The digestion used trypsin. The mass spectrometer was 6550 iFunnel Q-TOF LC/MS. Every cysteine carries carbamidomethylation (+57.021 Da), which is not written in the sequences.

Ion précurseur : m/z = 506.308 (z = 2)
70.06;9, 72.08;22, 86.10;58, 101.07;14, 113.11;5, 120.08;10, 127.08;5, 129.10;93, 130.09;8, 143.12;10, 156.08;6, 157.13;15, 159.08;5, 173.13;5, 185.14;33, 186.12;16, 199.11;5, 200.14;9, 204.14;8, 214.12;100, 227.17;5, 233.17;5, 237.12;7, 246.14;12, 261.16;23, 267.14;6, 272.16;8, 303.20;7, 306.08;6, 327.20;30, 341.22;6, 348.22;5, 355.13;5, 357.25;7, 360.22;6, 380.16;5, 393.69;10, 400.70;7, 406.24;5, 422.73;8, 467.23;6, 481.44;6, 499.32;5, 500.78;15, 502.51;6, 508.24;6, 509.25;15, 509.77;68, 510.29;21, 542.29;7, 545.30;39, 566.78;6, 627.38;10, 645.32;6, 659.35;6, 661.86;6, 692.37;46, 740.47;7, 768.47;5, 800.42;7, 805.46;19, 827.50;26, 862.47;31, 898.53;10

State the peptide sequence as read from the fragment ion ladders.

The precursor appears at m/z 506.308 with charge 2+; its neutral mass is 1010.601 Da.

y-ion series, C-terminus onward, starting at 19.018 (water plus a proton):
y 357.25: +338.23 = a gap, not read here
y 499.32: +142.07 = perhaps A + A
y 627.38: +128.06 = Q
y 740.47: +113.09 = L/I
y 827.50: +87.03 = S
y 898.53: +71.03 = A
Gap from the last y ion to MH+: 113.08 = L/I

b series read N-terminus first; origin at a proton (1.007):
b 272.16: +271.15 = a gap, not read here
b 768.47: +496.31 = a gap, not read here
Mass difference, last b ion to MH+ minus H2O: 225.13 = a gap that fits K + P, or P + Q (order open)

From b 768.47, y 357.25 and the neutral mass: 113.10 = L/I

That gives LASLQ{142.07}L{225.13}; these steps do not settle the rest. Each L may be isoleucine.

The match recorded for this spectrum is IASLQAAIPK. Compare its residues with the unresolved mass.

AA accounts for the 142.07 gap (calc. 142.074).
PK accounts for the 225.13 gap (calc. 225.148).
The whole peptide comes to 1010.612 Da, against 1010.601 measured.

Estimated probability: 0.99
Fragment annotation: 70.06 = immonium P; 86.10 = immonium L/I; 101.07 = immonium Q; 129.10 = y1-H2O; 157.13 = a2; 272.16 = b3; 357.25 = y3; 499.32 = y5; 627.38 = y6; 740.47 = y7; 768.47 = b8; 827.50 = y8; 898.53 = y9